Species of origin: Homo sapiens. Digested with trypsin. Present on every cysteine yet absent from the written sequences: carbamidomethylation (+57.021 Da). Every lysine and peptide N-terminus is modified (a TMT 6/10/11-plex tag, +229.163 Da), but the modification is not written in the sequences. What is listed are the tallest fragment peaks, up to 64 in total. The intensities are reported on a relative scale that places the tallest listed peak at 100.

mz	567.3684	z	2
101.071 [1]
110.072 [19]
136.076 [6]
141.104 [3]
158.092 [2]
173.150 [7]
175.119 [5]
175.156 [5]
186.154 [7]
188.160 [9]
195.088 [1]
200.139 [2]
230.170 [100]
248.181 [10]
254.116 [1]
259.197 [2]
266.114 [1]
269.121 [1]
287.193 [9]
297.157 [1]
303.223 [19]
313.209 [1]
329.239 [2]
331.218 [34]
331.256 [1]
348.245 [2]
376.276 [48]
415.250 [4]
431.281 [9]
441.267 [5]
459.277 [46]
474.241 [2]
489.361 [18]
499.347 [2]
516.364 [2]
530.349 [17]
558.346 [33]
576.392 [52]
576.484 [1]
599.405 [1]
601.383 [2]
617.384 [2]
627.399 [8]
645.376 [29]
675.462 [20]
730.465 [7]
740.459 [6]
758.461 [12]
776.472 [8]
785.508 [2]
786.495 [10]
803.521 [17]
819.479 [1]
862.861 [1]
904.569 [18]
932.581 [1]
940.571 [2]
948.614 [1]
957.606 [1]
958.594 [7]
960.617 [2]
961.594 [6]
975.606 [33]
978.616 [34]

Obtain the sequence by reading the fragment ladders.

Precursor m/z 567.3684 at 2+ works out to 1132.722 Da neutral mass.

We read the y series from the C-terminus, starting from water plus a proton (19.018):
y1 376.276: +357.258 = K(+229.16)
y2 489.361: +113.085 = L/I
y3 576.392: +87.031 = S
y4 675.462: +99.070 = V
y? 803.521: +128.059 = tentatively Q, or A + G, order unknown
Gap from the last y ion to MH+: 330.21 = T with the terminal +229.16

b ladder as read from the N-terminus, with a proton (1.007) as the base:
b1 331.218: +330.211 = T with the terminal +229.16
b? 459.277: +128.059 = tentatively Q, or A + G, order unknown
b? 558.346: +99.069 = V
b? 645.376: +87.030 = S
b? 758.461: +113.085 = L/I
Difference between MH+ less water and the last b ion: 357.26 = K(+229.16)

From these steps alone: T[128.059]VSLK. Any L could be I.

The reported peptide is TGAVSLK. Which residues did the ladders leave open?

GA weighs 128.059, for the gap of 128.059.
Its calculated mass is 1132.722 Da, and the precursor gives 1132.722.

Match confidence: highly likely, 95%
Interpreted peaks:
376.276	y1
489.361	y2
576.392	y3
675.462	y4
803.521	y6
331.218	b1
459.277	b3
558.346	b4
645.376	b5
758.461	b6
785.508	y6-H2O
786.495	y6-NH3
441.267	b3-H2O
303.223	a1
431.281	a3
530.349	a4
617.384	a5
730.465	a6
230.170	cleaved tag